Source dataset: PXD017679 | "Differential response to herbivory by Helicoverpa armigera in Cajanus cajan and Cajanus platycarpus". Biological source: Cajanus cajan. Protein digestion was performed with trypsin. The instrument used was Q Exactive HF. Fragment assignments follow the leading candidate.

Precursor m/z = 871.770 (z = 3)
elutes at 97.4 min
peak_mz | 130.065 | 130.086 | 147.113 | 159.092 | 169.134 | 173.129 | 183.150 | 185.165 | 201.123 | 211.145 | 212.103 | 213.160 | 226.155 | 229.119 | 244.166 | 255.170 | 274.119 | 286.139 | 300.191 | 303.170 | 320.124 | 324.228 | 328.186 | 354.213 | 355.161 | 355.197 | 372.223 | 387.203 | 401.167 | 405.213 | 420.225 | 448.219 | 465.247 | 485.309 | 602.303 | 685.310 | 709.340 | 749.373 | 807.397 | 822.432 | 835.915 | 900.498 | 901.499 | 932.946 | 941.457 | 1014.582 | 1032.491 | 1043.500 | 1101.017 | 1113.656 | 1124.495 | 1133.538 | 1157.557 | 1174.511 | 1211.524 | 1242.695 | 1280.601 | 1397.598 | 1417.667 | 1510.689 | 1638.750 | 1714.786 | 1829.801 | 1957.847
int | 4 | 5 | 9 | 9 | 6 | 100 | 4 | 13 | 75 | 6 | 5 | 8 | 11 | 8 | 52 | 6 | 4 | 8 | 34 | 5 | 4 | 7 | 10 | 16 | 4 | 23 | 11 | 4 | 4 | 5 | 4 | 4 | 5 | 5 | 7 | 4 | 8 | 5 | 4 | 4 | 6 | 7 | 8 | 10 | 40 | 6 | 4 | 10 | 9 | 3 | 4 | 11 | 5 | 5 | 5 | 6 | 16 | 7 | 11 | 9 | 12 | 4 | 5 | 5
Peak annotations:
* 130.086 = y1-NH3
* 147.113 = y1
* 159.092 = immonium W
* 173.129 = a2
* 185.165 = int. IV-CO
* 201.123 = b2
* 212.103 = int. PN
* 213.160 = int. IV
* 226.155 = y2-H2O
* 229.119 = int. LD
* 244.166 = y2
* 274.119 = int. SW
* 286.139 = int. LDG
* 300.191 = b3
* 320.124 = int. DGF
* 328.186 = int. VLD
* 354.213 = y3-H2O
* 355.197 = y3-NH3
* 372.223 = y3
* 387.203 = int. SWI
* 465.247 = int. PNGPV
* 485.309 = y4
* 602.303 = int. PNGPVH
* 709.340 = y11²⁺
* 807.397 = y13²⁺
* 835.915 = y14²⁺
* 932.946 = y16-NH3²⁺
* 941.457 = y16²⁺
* 1032.491 = y8
* 1043.500 = y18²⁺
* 1101.017 = y19²⁺
* 1133.538 = y9
* 1157.557 = y20²⁺
* 1280.601 = y10
* 1417.667 = y11
Sequence: SIVLDGFPNGPVHFTC[Carbamidomethyl]NSWIQPK
Estimated confidence: 99%
Also possible: nothing close
PTMs: carbamidomethylation on C16; Molecular formula: C120H177N31O33S; Monoisotopic mass: 2612.2846 Da; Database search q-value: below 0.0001; Protein match: Lipoxygenase (KK1_043046, A0A151R074); Protein positions: 176-198; Observed mass: 2612.288 Da